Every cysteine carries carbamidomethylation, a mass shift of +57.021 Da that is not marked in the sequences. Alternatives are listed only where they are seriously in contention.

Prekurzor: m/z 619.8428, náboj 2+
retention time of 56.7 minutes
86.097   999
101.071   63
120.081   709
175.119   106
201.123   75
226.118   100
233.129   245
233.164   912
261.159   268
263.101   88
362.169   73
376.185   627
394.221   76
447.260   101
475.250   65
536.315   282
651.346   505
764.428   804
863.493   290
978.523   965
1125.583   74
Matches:
1) LFDVIDTFIR | firm, 99%
PTMs: none
Formula: C59H91N13O16
Monoisotopic mass: 1237.6707 Da
Bonds covered: 7 of 9
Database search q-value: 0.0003
Measured neutral mass: 1237.671 Da
Ion assignments:
- 175.119: y1
- 536.315: y4
- 651.346: y5
- 764.428: y6
- 863.493: y7
- 978.523: y8
- 1125.583: y9
- 261.159: b2
- 376.185: b3
- 475.250: b4
- 233.164: a2
- 447.260: a4
- 263.101: internal-FD
- 362.169: internal-FDV
- 86.097: imm(L/I)
- 120.081: imm(F)

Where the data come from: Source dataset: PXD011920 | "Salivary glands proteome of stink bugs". The sample: material: salivary glands (mature females); extract: soluble protein, trypsin digest. Digested with trypsin. Instrument: Q Exactive Plus.